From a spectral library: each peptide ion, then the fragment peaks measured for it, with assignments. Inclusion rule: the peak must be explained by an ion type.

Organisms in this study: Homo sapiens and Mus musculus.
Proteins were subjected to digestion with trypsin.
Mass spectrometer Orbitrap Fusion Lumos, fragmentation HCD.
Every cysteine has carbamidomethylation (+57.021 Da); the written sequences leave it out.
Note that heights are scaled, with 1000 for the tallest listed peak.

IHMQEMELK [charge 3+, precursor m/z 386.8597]
147.113 = 474 y1
223.156 = 105 a2
233.096 = 94 int(EM-CO)
242.187 = 72 y2-H2O
243.080 = 43 int(EM-H2O)
247.115 = 49 b4-NH3(2+)
251.151 = 1000 b2
260.107 = 40 int(MQ)
260.197 = 539 y2
261.091 = 217 int(EM)
269.107 = 142 int(HM)
364.181 = 60 b3-H2O
371.229 = 734 y3-H2O
372.123 = 95 int(EME-H2O)
382.191 = 688 b3
389.149 = 48 int(MQE)
389.240 = 245 y3
390.133 = 39 int(EME)
397.164 = 79 int(HMQ)
482.255 = 38 a4
510.250 = 235 b4
520.281 = 340 y4
526.208 = 67 int(HMQE)
611.297 = 46 a5
622.266 = 145 b5-NH3
631.312 = 100 y5-H2O
639.292 = 208 b5
649.323 = 92 y5
760.355 = 40 y6-NH3
P(correct): 99%

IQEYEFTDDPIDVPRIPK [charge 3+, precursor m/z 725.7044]
225.123 = 273 b2-NH3
242.150 = 719 b2
244.166 = 261 y2
249.123 = 79 int(FT)
258.109 = 143 int(QE)
265.118 = 138 int(EY-CO)
275.103 = 78 int(EY-H2O)
293.113 = 233 int(EY)
326.171 = 160 int(DPI)
332.109 = 93 int(TDD)
355.240 = 67 y6(2+)
371.193 = 312 b3
404.145 = 157 int(EYE-H2O)
422.156 = 122 int(EYE)
479.178 = 151 int(FTDD)
517.822 = 457 y9(2+)
575.335 = 103 y10(2+)
610.403 = 911 y5
632.848 = 59 y11(2+)
683.372 = 188 y12(2+)
709.472 = 604 y6
756.906 = 313 y13(2+)
812.422 = 59 y14-H2O(2+)
812.923 = 69 y14-H2O(2+) M+1
821.425 = 203 y14(2+)
824.498 = 562 y7
902.958 = 290 y15(2+)
903.459 = 385 y15(2+) M+1
937.581 = 149 y8
958.475 = 102 y16-H2O(2+)
958.975 = 165 y16-NH3(2+)
967.479 = 409 y16(2+)
967.980 = 695 y16(2+) M+1
1022.998 = 159 y17-NH3(2+)
1034.634 = 1000 y9
1141.466 = 88 b9
1149.660 = 199 y10
1264.686 = 173 y11
1365.733 = 193 y12
1512.801 = 105 y13
P(correct): 99%

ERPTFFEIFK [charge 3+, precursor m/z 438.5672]
147.113 = 395 y1
215.139 = 127 int(EI-CO)
233.165 = 99 int(IF-CO)
243.134 = 124 int(EI)
249.124 = 182 int(TF)
261.160 = 52 int(IF)
267.150 = 64 int(FF-CO)
268.141 = 181 b2-H2O
269.125 = 188 b2-NH3
276.171 = 123 y2-H2O
277.119 = 413 int(FE)
286.151 = 203 b2
294.181 = 965 y2
295.145 = 28 int(FF)
316.164 = 36 b5(2+)
342.192 = 104 y5(2+)
365.193 = 46 b3-H2O
372.192 = 33 int(FEI-H2O)
390.203 = 202 int(FEI)
407.266 = 490 y3
424.187 = 45 int(FFE)
456.257 = 151 a4
484.252 = 873 b4
518.297 = 335 y4-H2O
536.308 = 764 y4
603.325 = 534 a5
613.309 = 335 b5-H2O
631.320 = 1000 b5
683.376 = 848 y5
750.393 = 97 a6
760.377 = 75 b6-H2O
778.387 = 154 b6
830.444 = 74 y6
889.417 = 30 b7-H2O
907.430 = 93 b7
P(correct): 99%

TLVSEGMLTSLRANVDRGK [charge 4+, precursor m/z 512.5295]
147.113 = 110 y1
159.092 = 416 y4(3+)
187.108 = 84 y2-NH3
187.144 = 1000 a2
189.087 = 124 int(TS)
201.124 = 87 int(SL)
215.139 = 372 b2
217.082 = 105 int(SE)
274.104 = 88 int(SEG)
360.236 = 77 y3
514.802 = 57 y9(2+)
558.318 = 400 y10(2+)
599.837 = 68 y11-H2O(2+)
600.332 = 65 y11-NH3(2+)
608.842 = 840 y11(2+)
665.384 = 568 y12(2+)
730.903 = 87 y13(2+)
750.409 = 104 y14-H2O(2+)
759.414 = 661 y7
823.935 = 314 y15(2+)
858.448 = 74 y16-H2O(2+)
858.947 = 92 y16-H2O(2+) M+1
867.451 = 484 y16(2+)
P(correct): 99%